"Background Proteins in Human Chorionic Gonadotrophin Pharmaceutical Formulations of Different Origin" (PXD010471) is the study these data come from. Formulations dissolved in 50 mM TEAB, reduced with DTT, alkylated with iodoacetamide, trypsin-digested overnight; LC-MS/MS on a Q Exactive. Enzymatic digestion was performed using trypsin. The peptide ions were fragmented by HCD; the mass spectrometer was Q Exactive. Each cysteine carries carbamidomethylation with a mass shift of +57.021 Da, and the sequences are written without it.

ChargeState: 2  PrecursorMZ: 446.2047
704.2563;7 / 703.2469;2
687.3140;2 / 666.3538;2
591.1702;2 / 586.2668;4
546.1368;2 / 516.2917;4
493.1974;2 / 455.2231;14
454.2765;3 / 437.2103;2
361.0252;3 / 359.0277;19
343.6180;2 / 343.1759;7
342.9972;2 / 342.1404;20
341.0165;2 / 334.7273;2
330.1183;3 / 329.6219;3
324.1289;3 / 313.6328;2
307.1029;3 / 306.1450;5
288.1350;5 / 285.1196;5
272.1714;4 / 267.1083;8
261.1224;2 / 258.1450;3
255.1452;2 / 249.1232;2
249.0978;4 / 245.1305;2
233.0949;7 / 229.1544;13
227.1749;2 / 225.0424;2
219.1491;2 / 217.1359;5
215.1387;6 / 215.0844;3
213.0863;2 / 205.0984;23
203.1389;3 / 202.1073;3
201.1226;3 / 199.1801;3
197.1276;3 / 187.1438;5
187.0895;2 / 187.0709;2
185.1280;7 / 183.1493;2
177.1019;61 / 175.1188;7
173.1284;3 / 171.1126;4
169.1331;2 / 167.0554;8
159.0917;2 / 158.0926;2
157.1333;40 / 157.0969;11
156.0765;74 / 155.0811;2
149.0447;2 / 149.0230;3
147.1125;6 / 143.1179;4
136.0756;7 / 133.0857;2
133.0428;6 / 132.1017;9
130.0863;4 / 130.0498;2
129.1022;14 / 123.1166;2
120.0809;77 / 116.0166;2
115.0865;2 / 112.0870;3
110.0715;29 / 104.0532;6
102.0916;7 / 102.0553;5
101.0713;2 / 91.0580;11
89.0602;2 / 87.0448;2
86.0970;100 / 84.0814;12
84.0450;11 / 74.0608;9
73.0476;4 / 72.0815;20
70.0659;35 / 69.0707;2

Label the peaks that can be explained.
immonium T	74.0608
immonium E-H2O	84.0450
immonium L/I	86.0970
immonium E	102.0553
immonium M	104.0532
immonium H	110.0715
immonium F	120.0809
int(IG-CO)	143.1179
y(1)	156.0765
int(IG)	171.1126
a(2)	177.1019
int(GE)	187.0709
b(2)-H2O	187.0895
b(2)	205.0984
int(TM-H2O)	215.0844
int(MI-CO)	217.1359
int(TM)	233.0949
int(MI)	245.1305
int(FT)	249.1232
y(2)-H2O	267.1083
y(2)	285.1196
b(3)-H2O	288.1350
b(3)	306.1450
y(3)-H2O	324.1289
y(3)	342.1404
y(4)-H2O	437.2103
y(4)	455.2231
y(5)	586.2668
y(6)	687.3140

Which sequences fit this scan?
GFTMIGEH (99%)

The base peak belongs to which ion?
m/z 86.0970 is identified as immonium L/I, representing the immonium ion of leucine or isoleucine.

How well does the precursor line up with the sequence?
The m/z should be 446.2051 in theory, so the error is -0.9 ppm.

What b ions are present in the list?
b2 and b3.